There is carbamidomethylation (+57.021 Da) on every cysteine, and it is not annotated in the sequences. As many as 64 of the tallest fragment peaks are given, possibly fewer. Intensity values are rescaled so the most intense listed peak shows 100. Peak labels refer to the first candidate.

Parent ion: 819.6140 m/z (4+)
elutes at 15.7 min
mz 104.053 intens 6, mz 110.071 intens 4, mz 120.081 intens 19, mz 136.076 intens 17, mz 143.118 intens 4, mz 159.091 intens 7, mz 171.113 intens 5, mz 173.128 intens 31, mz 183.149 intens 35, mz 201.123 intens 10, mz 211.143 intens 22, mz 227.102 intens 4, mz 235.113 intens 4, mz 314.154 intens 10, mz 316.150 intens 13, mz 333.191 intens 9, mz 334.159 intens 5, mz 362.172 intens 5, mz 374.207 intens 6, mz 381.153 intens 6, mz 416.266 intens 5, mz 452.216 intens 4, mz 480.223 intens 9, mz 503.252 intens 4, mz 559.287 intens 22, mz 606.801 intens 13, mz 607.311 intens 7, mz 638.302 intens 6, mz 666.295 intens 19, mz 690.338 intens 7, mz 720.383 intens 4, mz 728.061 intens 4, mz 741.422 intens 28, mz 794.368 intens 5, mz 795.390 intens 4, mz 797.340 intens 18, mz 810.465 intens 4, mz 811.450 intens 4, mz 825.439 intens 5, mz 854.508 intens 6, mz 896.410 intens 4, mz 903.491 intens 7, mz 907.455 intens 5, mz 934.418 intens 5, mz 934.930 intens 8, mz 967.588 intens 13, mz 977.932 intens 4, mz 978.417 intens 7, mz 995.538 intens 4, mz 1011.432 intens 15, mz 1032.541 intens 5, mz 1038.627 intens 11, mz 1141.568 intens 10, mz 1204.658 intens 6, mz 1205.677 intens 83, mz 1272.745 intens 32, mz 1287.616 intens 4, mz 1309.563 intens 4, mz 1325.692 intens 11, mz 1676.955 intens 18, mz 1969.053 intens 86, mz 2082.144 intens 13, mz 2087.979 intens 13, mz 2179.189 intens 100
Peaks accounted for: {"y2 +WK": 333.191, "y4 +PE": 559.287, "y5 +M": 690.338, "y10": 1287.616, "y14^2+": 934.418, "y15^2+ +S": 977.932, "b3 +HNE": 381.153, "b4 +V": 480.223, "b5 +W": 666.295, "b6 +M": 797.340, "b7 +V": 896.410, "b8 +D": 1011.432, "a5": 638.302, "internal VDF": 362.172, "imm. M": 104.053, "imm. H": 110.071, "imm. F": 120.081, "imm. Y": 136.076, "imm. W": 159.091}
Interpretation: HNEVWMVDFYSPWCHPCQVLMPEWK, probability 99%
Molecular formula: C151H207N37O38S4
Monoisotopic mass: 3274.4286 Da
Precursor mass error: -0.5 ppm
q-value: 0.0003
Measured neutral mass: 3274.427 Da

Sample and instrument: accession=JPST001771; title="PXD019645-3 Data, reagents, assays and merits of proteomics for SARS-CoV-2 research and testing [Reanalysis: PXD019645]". Sample details: material: cells. Digestion protease: trypsin. Tandem mass spectra were obtained on Orbitrap Fusion Lumos.